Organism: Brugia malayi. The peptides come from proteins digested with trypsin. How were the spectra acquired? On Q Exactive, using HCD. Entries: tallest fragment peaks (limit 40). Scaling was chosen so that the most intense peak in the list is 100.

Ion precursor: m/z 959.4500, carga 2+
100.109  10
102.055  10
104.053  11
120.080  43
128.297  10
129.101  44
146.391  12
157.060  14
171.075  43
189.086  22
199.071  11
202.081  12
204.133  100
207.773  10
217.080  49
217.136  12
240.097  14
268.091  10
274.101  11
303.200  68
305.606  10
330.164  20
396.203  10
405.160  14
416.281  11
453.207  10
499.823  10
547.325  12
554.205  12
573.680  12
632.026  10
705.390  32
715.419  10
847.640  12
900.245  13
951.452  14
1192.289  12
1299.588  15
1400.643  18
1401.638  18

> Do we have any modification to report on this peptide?
The answer is no.

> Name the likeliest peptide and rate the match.
1. TSSELTSNFMDGTMIVGK (confidence 99%)

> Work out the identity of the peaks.
102.055: imm(E) | 104.053: imm(M) | 120.080: imm(F) | 129.101: y1-18 | 171.075: b2-18 | 189.086: b2 | 199.071: int. SE-18 | 202.081: int. SN | 204.133: y2 | 217.080: int. SE | 274.101: int. DGT | 303.200: y3 | 330.164: int. SEL | 405.160: b4 | 416.281: y4 | 547.325: y5 | 705.390: y7 | 951.452: y9 | 1299.588: y12 | 1400.643: y13 | 1401.638: y13 13C

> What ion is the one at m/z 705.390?
The signal at m/z 705.390 is annotated y7: the last 7 residues (GTMIVGK), charge 1+.

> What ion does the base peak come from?
Ion y2 is the peak at m/z 204.133: the last 2 residues (GK), charge 1+.

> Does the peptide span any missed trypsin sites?
There are none.

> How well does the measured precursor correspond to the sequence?
Calculated m/z 959.4503 implies an error of -0.3 ppm.